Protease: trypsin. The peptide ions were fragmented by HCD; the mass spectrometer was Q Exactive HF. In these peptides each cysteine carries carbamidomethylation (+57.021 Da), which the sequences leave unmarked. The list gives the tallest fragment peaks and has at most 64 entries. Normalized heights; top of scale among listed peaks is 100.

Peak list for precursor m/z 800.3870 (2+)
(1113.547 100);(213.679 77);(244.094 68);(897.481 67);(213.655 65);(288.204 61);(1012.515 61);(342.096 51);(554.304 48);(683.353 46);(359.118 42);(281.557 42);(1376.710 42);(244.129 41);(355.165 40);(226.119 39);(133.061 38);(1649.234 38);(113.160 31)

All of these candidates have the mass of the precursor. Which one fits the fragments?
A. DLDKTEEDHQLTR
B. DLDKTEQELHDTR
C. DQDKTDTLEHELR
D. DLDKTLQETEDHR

It's C: DQDKTDTLEHELR. How many b and y ions does each candidate match? 0 for A, 0 for B, 8 for C and 0 for D.

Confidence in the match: 99%
Explained peaks: 1113.547 -> y9; 244.094 -> b2; 897.481 -> y7; 288.204 -> y2; 1012.515 -> y8; 342.096 -> b3-NH3; 554.304 -> y4; 683.353 -> y5; 359.118 -> b3; 244.129 -> DK internal